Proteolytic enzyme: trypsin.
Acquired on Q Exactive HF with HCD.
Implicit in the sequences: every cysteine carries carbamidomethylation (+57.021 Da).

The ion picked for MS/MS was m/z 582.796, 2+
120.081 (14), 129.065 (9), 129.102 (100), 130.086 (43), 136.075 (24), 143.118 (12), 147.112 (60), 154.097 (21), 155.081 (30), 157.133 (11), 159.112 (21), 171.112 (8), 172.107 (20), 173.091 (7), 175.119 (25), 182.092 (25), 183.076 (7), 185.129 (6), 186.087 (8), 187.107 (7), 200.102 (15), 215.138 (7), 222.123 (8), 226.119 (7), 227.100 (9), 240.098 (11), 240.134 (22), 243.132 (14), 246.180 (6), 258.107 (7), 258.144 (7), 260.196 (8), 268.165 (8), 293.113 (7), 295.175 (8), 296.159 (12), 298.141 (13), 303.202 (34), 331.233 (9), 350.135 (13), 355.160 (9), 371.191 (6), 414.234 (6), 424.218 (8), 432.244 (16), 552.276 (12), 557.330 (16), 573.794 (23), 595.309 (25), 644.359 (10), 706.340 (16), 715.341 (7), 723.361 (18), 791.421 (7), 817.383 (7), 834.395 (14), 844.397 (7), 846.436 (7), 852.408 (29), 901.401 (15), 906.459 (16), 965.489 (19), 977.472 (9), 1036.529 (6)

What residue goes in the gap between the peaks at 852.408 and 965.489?
The match is leucine or isoleucine (L/I): gap 113.081, residue mass 113.084.

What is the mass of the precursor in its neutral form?
1163.577 Da; that is (m/z − 1.00728) times 2.

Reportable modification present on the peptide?
None to report.

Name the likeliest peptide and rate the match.
QALEQYEGVK, probability 99%

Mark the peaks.
y1-H2O (129.102), y1 (147.112), y1-NH3 (130.086), y3 (303.202), y7 (852.408), y5 (595.309), b2-H2O (182.092), immonium Y (136.075), p-H2O^2 (573.794), a2 (172.107), y8 (965.489), y6 (723.361), y4 (432.244), y6-NH3 (706.340), b8-H2O (901.401), b2 (200.102), internal LE (243.132), y7-H2O (834.395), internal YEG (350.135), b3-NH3 (296.159), b5-H2O (552.276), internal AL-CO (157.133), internal EQ-H2O (240.098), b3-H2O (295.175), b4-H2O (424.218), internal EQ (258.107), internal LE-CO (215.138), b6-H2O (715.341), internal YE (293.113), b2-NH3 (183.076), y9 (1036.529), internal AL (185.129), y2 (246.180), internal LEQ (371.191), y4-H2O (414.234)

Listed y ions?
y1, y2, y3, y4, y5, y6, y7, y8 and y9.

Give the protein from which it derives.
Switch-associated protein 70 (Swap70, Q6A028), residues 512 to 521.

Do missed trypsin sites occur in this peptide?
No site was missed.